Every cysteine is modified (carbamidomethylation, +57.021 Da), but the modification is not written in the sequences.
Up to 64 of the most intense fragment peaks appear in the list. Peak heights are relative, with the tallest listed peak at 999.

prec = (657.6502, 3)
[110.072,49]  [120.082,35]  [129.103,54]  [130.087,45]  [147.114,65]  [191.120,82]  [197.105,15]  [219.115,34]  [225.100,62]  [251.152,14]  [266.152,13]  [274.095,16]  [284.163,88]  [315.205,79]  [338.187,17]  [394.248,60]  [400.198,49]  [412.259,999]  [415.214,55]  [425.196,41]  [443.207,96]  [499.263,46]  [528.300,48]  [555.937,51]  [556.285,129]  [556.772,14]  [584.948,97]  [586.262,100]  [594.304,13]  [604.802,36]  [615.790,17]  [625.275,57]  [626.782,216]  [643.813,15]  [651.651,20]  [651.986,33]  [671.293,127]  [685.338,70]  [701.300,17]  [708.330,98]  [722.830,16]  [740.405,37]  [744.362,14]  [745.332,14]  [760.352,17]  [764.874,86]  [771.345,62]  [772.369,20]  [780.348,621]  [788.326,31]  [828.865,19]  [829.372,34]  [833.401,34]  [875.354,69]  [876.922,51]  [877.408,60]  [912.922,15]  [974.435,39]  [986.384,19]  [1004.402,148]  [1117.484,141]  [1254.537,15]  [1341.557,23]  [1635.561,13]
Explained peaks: y1 147.114, y3 315.205, y4 412.259, y7 740.405, y10^2+ 499.263, y11^2+ 556.772, y13^2+ 643.813, y14^2+ 708.330, y15^2+ 764.874, y16^2+ 833.401, y16^3+ 555.937, y17^2+ 876.922, y17^3+ 584.948, b2 219.115, b4 443.207, b5 556.285, b6 685.338, b7 772.369, b9 974.435, b14^2+ 722.830, b15^2+ 780.348, b16^2+ 828.865, b17^2+ 877.408, b18^2+ 912.922, y1-H2O 129.103, y1-NH3 130.087, y4-H2O 394.248, b4-H2O 425.196, b15-H2O^2+ 771.345, a2 191.120, a4 415.214, a5 528.300, prec-H2O^3+ 651.651, prec-NH3^3+ 651.986, internal-SH-CO 197.105, internal-SH 225.100, internal-HL 251.152, internal-PPA 266.152, internal-SHL 338.187, internal-AGRD 400.198, imm H 110.072, imm F 120.082, b16^2+ isotope 829.372
Likeliest peptide: AFSHLESSDGEAGRDPPAK (prob. 0.99)
Modifications: none
Chemical formula: C83H127N25O31
Monoisotopic mass: 1969.9130 Da
Intensity explained: 75%
Protein: Adhesion G protein-coupled receptor E5 (ADGRE5, P48960)
Position in protein: 465-483
Taxon: Homo sapiens
Neutral mass: 1969.929 Da
Order taken from the database: A1-F2, G10-A12, G13-R14

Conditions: Sample origin: Homo sapiens. MS/MS fragmentation: HCD.